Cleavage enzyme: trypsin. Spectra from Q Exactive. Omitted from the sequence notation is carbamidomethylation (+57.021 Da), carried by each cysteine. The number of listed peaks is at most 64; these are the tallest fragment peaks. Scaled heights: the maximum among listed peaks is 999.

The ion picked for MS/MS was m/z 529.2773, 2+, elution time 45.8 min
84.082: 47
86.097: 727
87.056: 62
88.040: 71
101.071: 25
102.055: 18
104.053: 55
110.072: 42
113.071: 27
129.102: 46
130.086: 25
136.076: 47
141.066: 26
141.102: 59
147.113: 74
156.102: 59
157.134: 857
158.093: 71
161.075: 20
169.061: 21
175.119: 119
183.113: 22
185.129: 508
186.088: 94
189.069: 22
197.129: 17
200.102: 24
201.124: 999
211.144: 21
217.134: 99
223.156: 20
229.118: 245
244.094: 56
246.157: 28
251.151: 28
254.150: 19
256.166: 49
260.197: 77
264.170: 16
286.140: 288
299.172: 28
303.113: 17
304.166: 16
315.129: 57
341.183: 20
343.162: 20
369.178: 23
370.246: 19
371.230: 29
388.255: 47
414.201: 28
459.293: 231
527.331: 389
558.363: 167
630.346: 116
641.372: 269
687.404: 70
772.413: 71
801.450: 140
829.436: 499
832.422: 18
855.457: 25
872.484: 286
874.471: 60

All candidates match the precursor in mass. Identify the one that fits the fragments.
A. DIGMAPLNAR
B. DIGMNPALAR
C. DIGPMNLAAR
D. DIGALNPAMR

(B)
Matched b and y ions stand at 7 for A, 9 for B, 6 for C and 5 for D.

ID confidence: 99%
Annotation:
- imm L/I, 86.097
- imm N, 87.056
- a1, 88.040
- imm M, 104.053
- y1-NH3, 158.093
- GM-CO internal, 161.075
- y1, 175.119
- GM internal, 189.069
- a2, 201.124
- b2, 229.118
- y2, 246.157
- y5 2+, 264.170
- b3, 286.140
- GMN internal, 303.113
- y5, 527.331
- y6, 641.372
- y7, 772.413
- y8, 829.436
Looks chimeric with: ALANEVAQLK, charge 2, m/z 528.81; its peaks: y1 147.113, b2 185.129, b3 256.166, y2 260.197, y3 388.255, y4 459.293, y5 558.363, y6 687.404, y7 801.450, y8 872.484